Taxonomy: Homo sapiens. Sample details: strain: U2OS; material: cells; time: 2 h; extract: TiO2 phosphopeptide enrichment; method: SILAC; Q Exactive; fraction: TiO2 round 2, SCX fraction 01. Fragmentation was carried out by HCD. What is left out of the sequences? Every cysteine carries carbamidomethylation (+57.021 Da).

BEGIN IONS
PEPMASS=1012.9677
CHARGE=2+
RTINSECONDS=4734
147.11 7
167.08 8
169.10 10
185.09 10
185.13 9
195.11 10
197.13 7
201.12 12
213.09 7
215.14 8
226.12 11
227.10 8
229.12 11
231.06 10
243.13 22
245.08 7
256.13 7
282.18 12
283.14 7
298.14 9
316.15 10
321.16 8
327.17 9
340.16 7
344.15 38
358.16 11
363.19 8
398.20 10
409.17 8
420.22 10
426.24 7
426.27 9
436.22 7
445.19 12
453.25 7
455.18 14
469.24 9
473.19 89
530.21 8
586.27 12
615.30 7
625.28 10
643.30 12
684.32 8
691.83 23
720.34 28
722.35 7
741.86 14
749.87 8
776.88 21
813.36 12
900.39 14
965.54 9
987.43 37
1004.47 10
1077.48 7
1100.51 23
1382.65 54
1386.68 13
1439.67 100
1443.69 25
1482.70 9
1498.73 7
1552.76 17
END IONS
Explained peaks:
147.11  y1
363.19  y3
625.28  y5
813.36  y7
900.39  y8
987.43  y9
1100.51  y10
1382.65  y13
691.83  y13^2
1439.67  y14
720.34  y14^2
1552.76  y15
776.88  y15^2
231.06  b2
344.15  b3
473.19  b4
586.27  b5
643.30  b6
455.18  b4-H2O
316.15  a3
445.19  a4
615.30  a6
1004.47  p-NH3^2
201.12  internal LS
215.14  internal LE-CO
229.12  internal DL
243.13  internal LE
283.14  internal PGQ
340.16  internal GPGQ
358.16  internal DLE
Top hit: DDLEIGPGQLSSSTFDSEK
Confidence: firm, 99%
Not ruled out: none
Modifications: none; Formula: C85H133N21O36; Precursor mass error: -0.7 ppm; Intensity explained: 67%; Backbone bonds with an ion: 12 of 18; Species: Homo sapiens; Measured neutral mass: 2023.921 Da; Residues the ladder does not order: P7-Q9, S13-T14, F15-D16, S17-E18